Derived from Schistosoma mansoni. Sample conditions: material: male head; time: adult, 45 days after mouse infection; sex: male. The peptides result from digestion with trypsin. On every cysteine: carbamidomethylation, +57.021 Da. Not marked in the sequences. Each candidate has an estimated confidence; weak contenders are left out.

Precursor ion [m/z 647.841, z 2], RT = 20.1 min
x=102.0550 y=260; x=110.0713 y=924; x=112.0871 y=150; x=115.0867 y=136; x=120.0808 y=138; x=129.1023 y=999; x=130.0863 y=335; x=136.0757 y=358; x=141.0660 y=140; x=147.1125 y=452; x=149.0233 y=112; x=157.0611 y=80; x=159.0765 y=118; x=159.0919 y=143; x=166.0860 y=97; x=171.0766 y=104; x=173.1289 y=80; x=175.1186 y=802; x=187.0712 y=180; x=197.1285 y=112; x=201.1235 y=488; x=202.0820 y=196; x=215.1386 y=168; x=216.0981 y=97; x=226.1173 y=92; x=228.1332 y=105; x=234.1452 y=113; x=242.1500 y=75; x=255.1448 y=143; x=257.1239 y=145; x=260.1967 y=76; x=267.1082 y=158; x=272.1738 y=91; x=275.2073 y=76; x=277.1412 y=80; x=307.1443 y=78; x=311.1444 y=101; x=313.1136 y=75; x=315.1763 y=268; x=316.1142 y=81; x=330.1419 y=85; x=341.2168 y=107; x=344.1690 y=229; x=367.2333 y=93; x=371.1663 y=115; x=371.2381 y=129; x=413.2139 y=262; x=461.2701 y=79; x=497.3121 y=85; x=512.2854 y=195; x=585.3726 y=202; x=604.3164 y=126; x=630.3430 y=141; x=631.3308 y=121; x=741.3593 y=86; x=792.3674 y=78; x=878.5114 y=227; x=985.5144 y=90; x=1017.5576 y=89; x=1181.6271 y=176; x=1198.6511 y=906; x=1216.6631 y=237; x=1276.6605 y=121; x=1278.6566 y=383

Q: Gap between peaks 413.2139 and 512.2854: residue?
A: For a gap of 99.0715, the match is valine (V), with residue mass 99.0684.

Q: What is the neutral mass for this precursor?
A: 1293.667 Da, from (m/z − 1.00728) × 2.

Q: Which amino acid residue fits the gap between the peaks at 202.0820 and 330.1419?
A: The gap amounts to 128.0599; the matching residue is glutamine (Q) at residue mass 128.0586.

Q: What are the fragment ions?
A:
147.1125  y1
413.2139  y3
512.2854  y4
878.5114  y8
604.3164  y11²⁺
202.0820  b2
330.1419  b3
129.1023  y1-H2O
130.0863  y1-NH3
313.1136  b3-NH3
367.2333  internal PGIV
102.0550  immonium E
110.0713  immonium H

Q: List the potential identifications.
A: {"SNQSPGIVVHEK": "99%"}

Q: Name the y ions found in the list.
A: y1, y3, y4, y8 and y11.